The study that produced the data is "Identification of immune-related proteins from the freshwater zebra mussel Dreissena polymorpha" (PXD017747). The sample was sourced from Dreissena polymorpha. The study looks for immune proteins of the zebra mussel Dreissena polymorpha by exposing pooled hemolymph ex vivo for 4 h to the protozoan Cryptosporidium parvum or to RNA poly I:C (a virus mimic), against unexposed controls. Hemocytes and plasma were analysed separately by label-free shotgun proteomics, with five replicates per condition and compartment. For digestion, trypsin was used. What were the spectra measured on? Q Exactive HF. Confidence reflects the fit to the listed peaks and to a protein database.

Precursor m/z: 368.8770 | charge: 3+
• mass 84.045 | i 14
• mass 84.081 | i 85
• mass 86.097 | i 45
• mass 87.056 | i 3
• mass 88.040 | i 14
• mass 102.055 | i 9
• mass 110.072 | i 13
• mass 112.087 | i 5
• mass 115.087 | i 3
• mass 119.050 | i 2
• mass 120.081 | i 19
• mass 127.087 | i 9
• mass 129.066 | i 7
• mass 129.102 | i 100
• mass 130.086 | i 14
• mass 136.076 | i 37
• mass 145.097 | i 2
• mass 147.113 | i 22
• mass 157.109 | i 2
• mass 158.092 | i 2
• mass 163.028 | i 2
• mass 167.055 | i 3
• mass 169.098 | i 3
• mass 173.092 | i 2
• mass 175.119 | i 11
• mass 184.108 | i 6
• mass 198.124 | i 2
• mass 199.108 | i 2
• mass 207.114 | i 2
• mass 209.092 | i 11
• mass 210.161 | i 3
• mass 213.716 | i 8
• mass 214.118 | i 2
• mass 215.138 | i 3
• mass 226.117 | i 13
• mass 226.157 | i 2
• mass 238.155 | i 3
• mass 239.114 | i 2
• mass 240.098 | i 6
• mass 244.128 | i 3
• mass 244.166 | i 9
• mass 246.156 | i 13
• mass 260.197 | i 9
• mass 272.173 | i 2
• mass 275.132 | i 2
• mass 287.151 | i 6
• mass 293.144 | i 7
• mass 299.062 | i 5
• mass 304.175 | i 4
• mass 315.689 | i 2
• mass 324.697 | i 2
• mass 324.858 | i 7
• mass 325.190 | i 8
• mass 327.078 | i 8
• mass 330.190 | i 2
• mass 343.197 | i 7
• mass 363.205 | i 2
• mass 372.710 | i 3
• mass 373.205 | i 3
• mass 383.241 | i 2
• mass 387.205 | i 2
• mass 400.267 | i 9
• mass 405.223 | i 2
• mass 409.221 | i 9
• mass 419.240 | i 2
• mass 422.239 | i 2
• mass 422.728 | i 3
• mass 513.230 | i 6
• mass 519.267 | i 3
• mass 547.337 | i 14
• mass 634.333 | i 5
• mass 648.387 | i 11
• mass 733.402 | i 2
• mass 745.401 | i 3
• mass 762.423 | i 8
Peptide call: DKVNTFRPK
Match confidence: high, 99%
Modified residues: none
Elemental formula: C49H81N15O14
Explained intensity: 55%
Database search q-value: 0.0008
Measured neutral mass: 1103.609 Da
Ions assigned: 84.08 -> imm(K-NH3) | 87.06 -> imm(N) | 88.04 -> a1 | 112.09 -> imm(R-NH3) | 120.08 -> imm(F) | 129.10 -> y1-H2O | 130.09 -> y1-NH3 | 147.11 -> y1 | 226.12 -> b2-H2O | 226.16 -> y2-H2O | 244.13 -> b2 | 244.17 -> y2 | 315.69 -> y5-H2O 2+ | 324.70 -> y5 2+ | 325.19 -> b3-H2O | 343.20 -> b3 | 363.21 -> p-NH3 3+ | 372.71 -> y6-H2O 2+ | 373.21 -> y6-NH3 2+ | 383.24 -> y3-NH3 | 400.27 -> y3 | 405.22 -> internal-TFR | 422.24 -> y7-H2O 2+ | 519.27 -> internal-NTFR | 547.34 -> y4 | 648.39 -> y5 | 745.40 -> y6-NH3 | 762.42 -> y6